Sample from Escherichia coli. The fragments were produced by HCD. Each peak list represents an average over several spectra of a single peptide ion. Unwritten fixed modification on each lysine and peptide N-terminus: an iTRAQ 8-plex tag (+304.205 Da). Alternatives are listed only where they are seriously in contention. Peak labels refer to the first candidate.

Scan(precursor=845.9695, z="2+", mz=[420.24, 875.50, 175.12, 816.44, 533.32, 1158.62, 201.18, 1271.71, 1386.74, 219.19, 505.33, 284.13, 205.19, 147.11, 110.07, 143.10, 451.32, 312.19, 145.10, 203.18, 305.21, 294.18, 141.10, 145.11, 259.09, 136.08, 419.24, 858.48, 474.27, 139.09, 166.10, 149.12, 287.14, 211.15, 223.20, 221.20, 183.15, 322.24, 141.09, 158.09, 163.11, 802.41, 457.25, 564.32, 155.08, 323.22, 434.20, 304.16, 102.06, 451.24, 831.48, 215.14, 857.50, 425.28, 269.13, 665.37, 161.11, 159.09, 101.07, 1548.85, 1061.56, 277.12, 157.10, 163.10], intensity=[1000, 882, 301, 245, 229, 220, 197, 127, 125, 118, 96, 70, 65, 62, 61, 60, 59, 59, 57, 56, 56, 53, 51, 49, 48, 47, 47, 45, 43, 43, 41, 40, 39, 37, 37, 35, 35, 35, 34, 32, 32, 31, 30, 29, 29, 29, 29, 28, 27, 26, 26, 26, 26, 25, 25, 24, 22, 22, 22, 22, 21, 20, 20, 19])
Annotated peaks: b1 (420.24), y7 (875.50), y1 (175.12), b5 (816.44), b2 (533.32), y10 (1158.62), y11 (1271.71), a2 (505.33), int PAD (284.13), int PLT (312.19), intact tag (305.21), int PLT-H2O (294.18), y7-NH3 (858.48), y2-NH3 (287.14), int LP (211.15), int LP-CO (183.15), y1-NH3 (158.09), y4 (564.32), y3-NH3 (434.20), y2 (304.16), E immonium (102.06), y3 (451.24), int LT (215.14), y7-H2O (857.50), int PLTL (425.28), y5 (665.37), y9 (1061.56), int FE (277.12)
Proposed sequence: DLPADPLTLFER (99%)
Explained intensity: 69%; Backbone bonds with an ion: 9 of 11